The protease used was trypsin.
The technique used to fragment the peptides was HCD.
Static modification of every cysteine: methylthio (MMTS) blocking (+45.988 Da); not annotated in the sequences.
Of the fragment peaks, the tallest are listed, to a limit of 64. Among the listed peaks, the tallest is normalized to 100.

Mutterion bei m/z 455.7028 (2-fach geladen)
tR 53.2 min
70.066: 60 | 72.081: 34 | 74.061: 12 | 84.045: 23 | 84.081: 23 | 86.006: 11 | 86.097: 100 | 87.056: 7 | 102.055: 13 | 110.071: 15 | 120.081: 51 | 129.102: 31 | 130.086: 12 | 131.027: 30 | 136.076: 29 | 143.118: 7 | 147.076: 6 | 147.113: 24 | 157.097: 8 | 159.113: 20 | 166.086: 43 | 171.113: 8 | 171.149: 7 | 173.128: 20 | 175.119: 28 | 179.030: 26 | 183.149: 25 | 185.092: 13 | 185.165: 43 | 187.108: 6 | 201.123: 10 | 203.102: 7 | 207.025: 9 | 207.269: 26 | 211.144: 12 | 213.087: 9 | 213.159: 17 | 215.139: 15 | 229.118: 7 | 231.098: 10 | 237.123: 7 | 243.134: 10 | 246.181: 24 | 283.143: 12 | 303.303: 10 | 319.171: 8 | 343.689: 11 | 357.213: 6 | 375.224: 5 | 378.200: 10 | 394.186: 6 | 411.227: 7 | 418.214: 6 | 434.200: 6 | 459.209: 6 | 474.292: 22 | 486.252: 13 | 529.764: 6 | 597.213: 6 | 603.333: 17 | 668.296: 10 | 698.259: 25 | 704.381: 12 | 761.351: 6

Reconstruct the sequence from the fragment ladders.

Precursor (2+) at m/z 455.7028: neutral mass 909.391 Da.

Reading the y ions from the C-terminus, with water plus a proton (19.018) as the start:
y1 147.113: +128.095 = K
y2 246.181: +99.068 = V
y3 375.224: +129.043 = E
y4 474.292: +99.068 = V
y5 603.333: +129.041 = E
y6 704.381: +101.048 = T
Subtract the last y ion from the whole peptide (MH+): 206.02 = perhaps C(+45.99) + G (order unknown)

These singly charged ions give only part of the sequence: (206.02 Da)TEVEVK.

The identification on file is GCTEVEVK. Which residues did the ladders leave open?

GC[+45.9877] weighs 206.018, for the gap of 206.02.
Total: 909.394 Da calculated, 909.391 Da from the precursor.

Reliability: 0.99
Peak assignments: 72.08 V immonium, 74.06 T immonium, 84.05 E-H2O immonium, 84.08 K-NH3 immonium, 102.06 E immonium, 129.10 y1-H2O, 130.09 y1-NH3, 147.11 y1, 179.03 a2, 207.03 b2, 246.18 y2, 343.69 y6-H2O++, 357.21 y3-H2O, 375.22 y3, 474.29 y4, 603.33 y5, 704.38 y6